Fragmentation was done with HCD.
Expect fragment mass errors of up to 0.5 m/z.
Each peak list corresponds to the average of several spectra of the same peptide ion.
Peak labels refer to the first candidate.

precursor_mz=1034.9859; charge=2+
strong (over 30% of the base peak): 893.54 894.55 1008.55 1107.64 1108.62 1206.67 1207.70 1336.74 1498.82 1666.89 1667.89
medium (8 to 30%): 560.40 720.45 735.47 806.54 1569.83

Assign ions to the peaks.
735.47 y6, 806.54 y7 +A, 893.54 y8 +S, 1008.55 y9 +D, 1107.64 y10 +V, 1206.67 y11 +V, 1498.82 y13 +YE, 1569.83 y14 +A, 1666.89 y15 +P, 894.55 y8 iso1, 1108.62 y10 iso1, 1207.70 y11 iso1, 1667.89 y15 iso1

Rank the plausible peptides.
IEC[Carbamidomethyl]PAYEVVDSANGFEIR (99%)

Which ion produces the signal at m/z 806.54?
At m/z 806.54 the ion is y7, which denotes the last 7 residues (ANGFEIR), charge 1+.

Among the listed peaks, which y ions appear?
y6, y7, y8, y9, y10, y11, y13, y14 and y15.